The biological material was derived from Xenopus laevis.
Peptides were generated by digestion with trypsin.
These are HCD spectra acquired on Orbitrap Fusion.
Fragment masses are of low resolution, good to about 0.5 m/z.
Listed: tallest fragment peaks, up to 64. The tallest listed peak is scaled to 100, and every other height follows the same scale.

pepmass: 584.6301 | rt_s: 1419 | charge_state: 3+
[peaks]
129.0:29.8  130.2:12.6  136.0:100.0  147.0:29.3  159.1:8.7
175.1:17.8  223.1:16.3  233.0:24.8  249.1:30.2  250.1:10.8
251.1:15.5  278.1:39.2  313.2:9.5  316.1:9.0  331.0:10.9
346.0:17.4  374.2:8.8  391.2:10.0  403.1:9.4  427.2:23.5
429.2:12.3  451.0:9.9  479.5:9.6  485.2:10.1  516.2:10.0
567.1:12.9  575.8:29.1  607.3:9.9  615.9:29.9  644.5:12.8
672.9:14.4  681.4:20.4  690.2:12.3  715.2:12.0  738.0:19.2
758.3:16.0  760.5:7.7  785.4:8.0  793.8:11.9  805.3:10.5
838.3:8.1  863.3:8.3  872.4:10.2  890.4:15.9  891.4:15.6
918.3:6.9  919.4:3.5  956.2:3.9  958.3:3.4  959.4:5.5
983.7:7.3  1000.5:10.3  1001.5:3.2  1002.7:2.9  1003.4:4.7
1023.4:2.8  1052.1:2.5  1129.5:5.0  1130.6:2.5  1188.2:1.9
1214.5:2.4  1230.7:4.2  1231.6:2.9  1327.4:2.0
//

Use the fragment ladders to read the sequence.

Since the precursor at m/z 584.6301 has charge 3+, its neutral mass is 1750.868 Da.

Start at 19.018 (water plus a proton) and follow the y series from the C-terminus:
y1 147.0: +128.0 = K/Q
y3 403.1: +256.1 = perhaps K/Q + K/Q
y4 516.2: +113.1 = L/I
y 644.5: +128.3 = perhaps K/Q, or A + G (order unknown)
y 758.3: +113.8 = N
y 872.4: +114.1 = N
y 1000.5: +128.1 = K/Q
y 1129.5: +129.0 = E
y 1230.7: +101.2 = T
From the last y ion to the intact peptide (MH+): 521.2 = a gap of unknown composition

Reading the b ions from the N-terminus, with a proton (1.007) as the start:
b2 278.1: +277.1 = perhaps N + Y (order unknown)
b3 391.2: +113.1 = L/I

b 391.2 plus y 1230.7 differs from the neutral mass plus two protons by 131.0 = M

These singly charged ions give only part of the sequence: <gap 277.1>LMTE(K/Q)NN<gap 128.3>L<gap 256.1>(K/Q). I and L are not distinguished.

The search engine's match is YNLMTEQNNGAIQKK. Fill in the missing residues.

YN weighs 277.106, for the gap of 277.1.
GA weighs 128.059, for the gap of 128.3.
QK weighs 256.154, for the gap of 256.1.
Whole peptide: calculated 1750.867 Da, measured 1750.868.

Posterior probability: 99%
Assignments: y1-H2O 129.0 | imm(Y) 136.0 | y1 147.0 | b2 278.1 | b3-NH3 374.2 | b3 391.2 | y3 403.1 | y4 516.2 | y11^2 615.9 | y6 644.5 | y12^2 681.4 | y13^2 738.0 | y7 758.3 | y8 872.4 | y9 1000.5 | y9 iso1 1001.5 | y10 1129.5 | y10 iso1 1130.6 | y11 1230.7 | y11 iso1 1231.6